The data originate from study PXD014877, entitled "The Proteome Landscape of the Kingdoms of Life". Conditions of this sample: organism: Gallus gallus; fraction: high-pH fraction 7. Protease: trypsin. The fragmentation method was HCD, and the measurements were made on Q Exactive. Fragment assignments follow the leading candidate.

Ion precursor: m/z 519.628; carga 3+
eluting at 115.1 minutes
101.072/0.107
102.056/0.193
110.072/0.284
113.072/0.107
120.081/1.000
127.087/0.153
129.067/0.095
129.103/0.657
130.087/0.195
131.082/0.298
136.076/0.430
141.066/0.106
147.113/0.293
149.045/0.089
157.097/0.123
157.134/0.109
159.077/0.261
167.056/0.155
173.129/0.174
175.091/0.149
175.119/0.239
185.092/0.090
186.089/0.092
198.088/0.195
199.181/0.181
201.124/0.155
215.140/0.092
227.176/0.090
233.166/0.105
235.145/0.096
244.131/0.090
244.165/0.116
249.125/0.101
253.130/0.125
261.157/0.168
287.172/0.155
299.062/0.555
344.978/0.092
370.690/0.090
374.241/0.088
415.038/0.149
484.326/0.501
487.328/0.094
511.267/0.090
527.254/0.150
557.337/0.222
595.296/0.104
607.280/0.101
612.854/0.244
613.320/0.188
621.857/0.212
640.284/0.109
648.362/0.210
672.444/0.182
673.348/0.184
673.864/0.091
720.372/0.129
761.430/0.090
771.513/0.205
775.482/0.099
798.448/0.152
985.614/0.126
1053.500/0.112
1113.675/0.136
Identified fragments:
* 102.056 = E immonium
* 129.103 = y1-H2O
* 130.087 = y1-NH3
* 131.082 = y2++
* 141.066 = b2-H2O
* 147.113 = y1
* 159.077 = b2
* 198.088 = b3-H2O
* 244.131 = y2-NH3
* 244.165 = y4++
* 261.157 = y2
* 374.241 = y3
* 487.328 = y4
* 557.337 = y10++
* 612.854 = y11-H2O++
* 621.857 = y11++
* 672.444 = y5
* 771.513 = y6
* 985.614 = y8
* 1113.675 = y10
Putative peptide: ASGVEGADVVK[Carbamidomethyl]LLNK (90%)
PTMs: carbamidomethylation on K11
Chemical formula: C67H117N19O23
Calculated monoisotopic mass: 1555.8570 Da
Matched intensity: 35%
Bond coverage: 10 of 14
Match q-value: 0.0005
Precursor neutral mass: 1555.862 Da